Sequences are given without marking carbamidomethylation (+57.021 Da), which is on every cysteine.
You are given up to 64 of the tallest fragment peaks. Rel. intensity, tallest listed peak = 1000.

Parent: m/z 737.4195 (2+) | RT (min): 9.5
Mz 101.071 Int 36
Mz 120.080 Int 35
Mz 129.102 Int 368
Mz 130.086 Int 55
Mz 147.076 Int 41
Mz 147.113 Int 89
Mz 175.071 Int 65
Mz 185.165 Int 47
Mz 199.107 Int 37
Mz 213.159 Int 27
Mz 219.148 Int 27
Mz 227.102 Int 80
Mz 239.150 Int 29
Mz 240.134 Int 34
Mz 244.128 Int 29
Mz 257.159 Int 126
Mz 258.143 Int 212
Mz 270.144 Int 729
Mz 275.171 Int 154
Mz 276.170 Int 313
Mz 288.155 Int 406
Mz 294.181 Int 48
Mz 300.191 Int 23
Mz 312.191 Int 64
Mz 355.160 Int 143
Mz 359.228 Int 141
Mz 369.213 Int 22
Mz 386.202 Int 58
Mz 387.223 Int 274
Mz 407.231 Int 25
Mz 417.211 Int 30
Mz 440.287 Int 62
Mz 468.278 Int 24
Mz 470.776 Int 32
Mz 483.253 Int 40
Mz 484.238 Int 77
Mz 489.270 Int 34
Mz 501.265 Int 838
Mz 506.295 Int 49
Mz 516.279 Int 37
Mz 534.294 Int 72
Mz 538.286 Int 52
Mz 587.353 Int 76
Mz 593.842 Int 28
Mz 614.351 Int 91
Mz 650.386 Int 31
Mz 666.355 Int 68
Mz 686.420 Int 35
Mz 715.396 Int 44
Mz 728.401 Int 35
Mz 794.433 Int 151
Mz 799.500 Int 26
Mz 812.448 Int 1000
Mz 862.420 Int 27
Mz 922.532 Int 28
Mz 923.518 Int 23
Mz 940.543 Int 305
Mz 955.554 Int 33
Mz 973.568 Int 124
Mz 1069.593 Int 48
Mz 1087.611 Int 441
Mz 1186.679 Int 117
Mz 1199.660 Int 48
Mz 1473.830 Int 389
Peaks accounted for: 147.113 (y1), 275.171 (y2), 501.265 (y4), 614.351 (y5), 715.396 (y6), 812.448 (y7), 940.543 (y8), 470.776 (y8^2), 1087.611 (y9), 1186.679 (y10), 593.842 (y10^2), 650.386 (y11^2), 175.071 (b2), 288.155 (b3), 387.223 (b4), 534.294 (b5), 973.568 (b9), 1199.660 (b11), 129.102 (y1-H2O), 130.086 (y1-NH3), 257.159 (y2-H2O), 258.143 (y2-NH3), 386.202 (y3-H2O), 483.253 (y4-H2O), 484.238 (y4-NH3), 794.433 (y7-H2O), 922.532 (y8-H2O), 923.518 (y8-NH3), 1069.593 (y9-H2O), 270.144 (b3-H2O), 369.213 (b4-H2O), 516.279 (b5-H2O), 955.554 (b9-H2O), 147.076 (a2), 359.228 (a4), 506.295 (a5), 1473.830 (prec), 185.165 (LV-CO internal), 199.107 (PT internal), 213.159 (LV internal), 227.102 (PE internal), 276.170 (FK internal), 294.181 (PTL-H2O internal), 300.191 (SLV internal), 312.191 (PTL internal), 355.160 (PEQ internal), 440.287 (KPTL internal), 538.286 (PTLPE internal), 101.071 (immonium Q), 120.080 (immonium F)
Rank 1: SSLVFKPTLPEQK (99%)
Mods: none
Chemical formula: C68H112N16O20
Precursor error: +0.4 ppm
Observed mass: 1472.824 Da

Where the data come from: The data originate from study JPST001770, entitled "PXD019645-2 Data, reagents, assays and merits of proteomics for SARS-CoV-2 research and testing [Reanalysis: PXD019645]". The protein sample was treated with trypsin for digestion. Instrument of acquisition: Orbitrap Fusion Lumos.